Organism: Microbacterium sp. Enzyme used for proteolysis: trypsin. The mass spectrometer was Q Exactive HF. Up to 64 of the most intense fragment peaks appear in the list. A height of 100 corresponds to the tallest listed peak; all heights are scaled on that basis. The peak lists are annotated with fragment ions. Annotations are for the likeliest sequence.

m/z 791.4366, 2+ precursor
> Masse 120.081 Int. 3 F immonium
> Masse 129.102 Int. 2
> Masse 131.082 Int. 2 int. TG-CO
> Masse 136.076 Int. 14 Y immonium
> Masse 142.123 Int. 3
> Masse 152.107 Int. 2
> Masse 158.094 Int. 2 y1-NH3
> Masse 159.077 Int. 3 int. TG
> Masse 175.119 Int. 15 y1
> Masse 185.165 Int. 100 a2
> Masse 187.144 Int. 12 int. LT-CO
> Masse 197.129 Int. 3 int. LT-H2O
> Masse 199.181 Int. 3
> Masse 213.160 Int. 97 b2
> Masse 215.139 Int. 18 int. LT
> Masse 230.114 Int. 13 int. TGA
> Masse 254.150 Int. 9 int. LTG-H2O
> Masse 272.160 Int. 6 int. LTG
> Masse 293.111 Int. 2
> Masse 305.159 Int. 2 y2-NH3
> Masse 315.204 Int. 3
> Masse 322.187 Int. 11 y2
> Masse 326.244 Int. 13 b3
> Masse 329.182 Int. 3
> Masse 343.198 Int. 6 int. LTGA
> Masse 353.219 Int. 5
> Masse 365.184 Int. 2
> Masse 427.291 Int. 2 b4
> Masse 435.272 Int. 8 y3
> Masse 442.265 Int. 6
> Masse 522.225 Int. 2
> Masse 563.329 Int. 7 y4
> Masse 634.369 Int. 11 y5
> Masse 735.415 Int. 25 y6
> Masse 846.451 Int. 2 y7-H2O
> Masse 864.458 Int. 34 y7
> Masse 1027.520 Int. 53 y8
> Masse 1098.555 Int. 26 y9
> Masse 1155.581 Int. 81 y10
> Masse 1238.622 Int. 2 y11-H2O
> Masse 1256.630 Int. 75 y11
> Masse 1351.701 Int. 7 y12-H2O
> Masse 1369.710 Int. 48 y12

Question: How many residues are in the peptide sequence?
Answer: Number of residues: 14.

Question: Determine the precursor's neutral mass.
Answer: 1580.859 Da, found by subtracting 1.00728 from the m/z and multiplying the difference by 2.

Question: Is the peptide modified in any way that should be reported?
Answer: No.

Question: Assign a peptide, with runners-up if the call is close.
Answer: {"VILTGAYETAQLFR": "99%"}

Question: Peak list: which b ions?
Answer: b2, b3 and b4.

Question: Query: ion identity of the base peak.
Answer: What appears at m/z 185.165 is a2, namely the first 2 residues (VI), charge 1+, minus CO.

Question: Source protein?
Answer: L-glutamate gamma-semialdehyde dehydrogenase (MLI01_22490, A0A4Y4BAM9, Microbacterium maritypicum), residues 699 to 712 (other genes whose proteins hold it: 3).